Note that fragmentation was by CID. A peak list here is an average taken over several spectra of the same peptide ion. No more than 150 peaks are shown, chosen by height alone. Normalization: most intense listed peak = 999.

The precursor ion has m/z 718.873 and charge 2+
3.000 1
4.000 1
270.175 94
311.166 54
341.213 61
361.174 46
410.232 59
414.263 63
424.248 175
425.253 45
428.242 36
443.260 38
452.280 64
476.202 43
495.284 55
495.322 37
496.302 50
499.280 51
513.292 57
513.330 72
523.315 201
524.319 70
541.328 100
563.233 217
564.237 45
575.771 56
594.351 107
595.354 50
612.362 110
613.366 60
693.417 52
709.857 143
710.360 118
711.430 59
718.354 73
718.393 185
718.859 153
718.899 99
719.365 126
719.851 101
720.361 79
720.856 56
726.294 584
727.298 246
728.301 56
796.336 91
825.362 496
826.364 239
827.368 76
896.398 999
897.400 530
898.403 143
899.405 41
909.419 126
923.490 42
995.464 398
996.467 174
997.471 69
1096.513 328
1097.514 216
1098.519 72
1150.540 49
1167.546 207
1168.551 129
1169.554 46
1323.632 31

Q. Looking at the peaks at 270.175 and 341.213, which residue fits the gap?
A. The separation is 71.038, consistent with alanine (A) at residue mass 71.037.

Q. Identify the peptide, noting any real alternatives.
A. LGVATVAVYSDADR
Match probability: 0.99

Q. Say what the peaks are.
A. y3 (361.174), y4 (476.202), y5 (563.233), y6 (726.294), y7 (825.362), y8 (896.398), y9 (995.464), y10 (1096.513), y11 (1167.546), y13 (1323.632), b3 (270.175), b4 (341.213), b6 (541.328), b7 (612.362), b8 (711.430), b5-H2O (424.248), b6-H2O (523.315), b7-H2O (594.351), b8-H2O (693.417), a6 (513.330), p-H2O²⁺ (709.857), p²⁺ (718.859), b5-H2O isotope (425.253), b6-H2O isotope (524.319), y5 isotope (564.237), b7-H2O isotope (595.354), b7 isotope (613.366), p-H2O²⁺ isotope (710.360), p²⁺ isotope (719.365), y6 isotope (727.298), y6 2nd isotope (728.301), y7 isotope (826.364), y7 2nd isotope (827.368), y8 isotope (897.400), y8 2nd isotope (898.403), y8 3rd isotope (899.405), y9 isotope (996.467), y9 2nd isotope (997.471), y10 isotope (1097.514), y10 2nd isotope (1098.519), y11 isotope (1168.551), y11 2nd isotope (1169.554)

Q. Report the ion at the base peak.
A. What appears at m/z 896.398 is y8, namely the last 8 residues (AVYSDADR), charge 1+.

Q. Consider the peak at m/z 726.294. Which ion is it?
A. You are looking at y6 at m/z 726.294, which corresponds to the last 6 residues (YSDADR), charge 1+.

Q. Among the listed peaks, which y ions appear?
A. y3, y4, y5, y6, y7, y8, y9, y10, y11 and y13.